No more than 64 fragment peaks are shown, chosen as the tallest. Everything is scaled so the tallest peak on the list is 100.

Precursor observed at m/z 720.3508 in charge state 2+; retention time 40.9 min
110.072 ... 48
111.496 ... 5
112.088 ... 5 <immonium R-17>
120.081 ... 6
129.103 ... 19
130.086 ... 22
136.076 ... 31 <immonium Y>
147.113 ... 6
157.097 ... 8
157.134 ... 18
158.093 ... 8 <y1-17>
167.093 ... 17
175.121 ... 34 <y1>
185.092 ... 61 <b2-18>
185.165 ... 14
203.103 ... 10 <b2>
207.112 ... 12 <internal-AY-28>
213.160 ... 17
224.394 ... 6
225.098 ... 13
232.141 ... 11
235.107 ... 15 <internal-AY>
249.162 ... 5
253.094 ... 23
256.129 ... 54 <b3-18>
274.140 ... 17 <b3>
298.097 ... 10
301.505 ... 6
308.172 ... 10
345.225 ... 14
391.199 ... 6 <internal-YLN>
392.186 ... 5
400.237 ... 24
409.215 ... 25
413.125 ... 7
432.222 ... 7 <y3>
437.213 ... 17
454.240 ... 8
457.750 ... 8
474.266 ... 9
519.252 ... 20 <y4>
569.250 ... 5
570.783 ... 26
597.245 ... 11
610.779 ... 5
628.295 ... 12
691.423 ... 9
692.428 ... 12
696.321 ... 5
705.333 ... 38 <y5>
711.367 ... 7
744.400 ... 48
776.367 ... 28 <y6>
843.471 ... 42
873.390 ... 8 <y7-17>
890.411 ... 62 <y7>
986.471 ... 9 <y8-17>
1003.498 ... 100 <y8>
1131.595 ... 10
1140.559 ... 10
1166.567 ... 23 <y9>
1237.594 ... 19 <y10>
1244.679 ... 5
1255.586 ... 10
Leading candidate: TTAYLNAWSQER
Match confidence: 99%
Molecular formula: C63H94N18O21; Monoisotopic mass: 1438.6841 Da; Precursor mass error: +2.1 ppm; Intensity explained: 49%; Cleavages seen: 9 of 11; Observed mass: 1438.687 Da; Order taken from the database: Q10-E11

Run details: The biological material was derived from Streptomyces peucetius subsp. caesius. Digested with trypsin. Fragmentation: HCD; instrument: Q Exactive HF.